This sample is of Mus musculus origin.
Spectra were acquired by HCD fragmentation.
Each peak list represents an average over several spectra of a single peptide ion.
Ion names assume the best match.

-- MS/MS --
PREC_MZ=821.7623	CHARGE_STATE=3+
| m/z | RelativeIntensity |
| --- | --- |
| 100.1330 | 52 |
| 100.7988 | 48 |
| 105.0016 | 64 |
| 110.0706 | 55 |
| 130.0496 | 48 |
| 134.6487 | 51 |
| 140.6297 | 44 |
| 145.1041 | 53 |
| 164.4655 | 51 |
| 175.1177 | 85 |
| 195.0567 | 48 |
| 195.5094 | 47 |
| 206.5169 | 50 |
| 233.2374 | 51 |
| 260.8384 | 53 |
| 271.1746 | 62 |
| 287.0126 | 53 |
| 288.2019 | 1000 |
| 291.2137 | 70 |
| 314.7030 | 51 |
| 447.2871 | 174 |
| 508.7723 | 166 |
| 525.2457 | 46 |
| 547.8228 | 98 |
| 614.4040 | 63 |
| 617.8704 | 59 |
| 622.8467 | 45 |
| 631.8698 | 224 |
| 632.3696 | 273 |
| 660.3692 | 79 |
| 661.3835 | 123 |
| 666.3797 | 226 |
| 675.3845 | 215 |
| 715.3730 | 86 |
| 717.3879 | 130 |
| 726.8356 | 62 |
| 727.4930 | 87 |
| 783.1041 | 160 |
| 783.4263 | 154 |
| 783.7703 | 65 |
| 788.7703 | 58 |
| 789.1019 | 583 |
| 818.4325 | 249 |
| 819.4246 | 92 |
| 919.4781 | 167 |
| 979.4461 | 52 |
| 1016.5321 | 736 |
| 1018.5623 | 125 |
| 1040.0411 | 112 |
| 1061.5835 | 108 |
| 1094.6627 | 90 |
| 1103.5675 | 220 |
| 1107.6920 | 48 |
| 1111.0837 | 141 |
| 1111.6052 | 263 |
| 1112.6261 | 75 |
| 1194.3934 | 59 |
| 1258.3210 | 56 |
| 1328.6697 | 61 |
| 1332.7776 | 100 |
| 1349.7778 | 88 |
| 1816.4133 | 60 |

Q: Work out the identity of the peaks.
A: 175.1177 y(1) +R; 288.2019 y(2) +I; 660.3692 y(6); 717.3879 y(7) +G; 818.4325 y(8) +T; 919.4781 y(9) +T; 1016.5321 y(10) +P; 508.7723 y(10) 2+; 1103.5675 y(11) +S; 1328.6697 y(14) +GPA; 614.4040 b(4); 727.4930 b(5) +L; 271.1746 y(2)-NH3; 447.2871 b(7)-H3PO4 2+; 547.8228 b(10)-H3PO4 2+; 631.8698 b(12)-H3PO4 2+; 1349.7778 b(13)-H3PO4; 675.3845 b(13)-H3PO4 2+; 715.3730 b(13)-H2O 2+; 789.1019 parent-H3PO4 3+; 632.3696 b(12)-H3PO4 2+ isotope; 819.4246 y(8) isotope

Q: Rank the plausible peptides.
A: [+144.1021]-TVIRLPS[+79.9663]GSGPASPTTGSAVDIR, probability 0.90; [+144.1021]-TVIRLPSGS[+79.9663]GPASPTTGSAVDIR, probability 0.10
The site of the modification is ambiguous.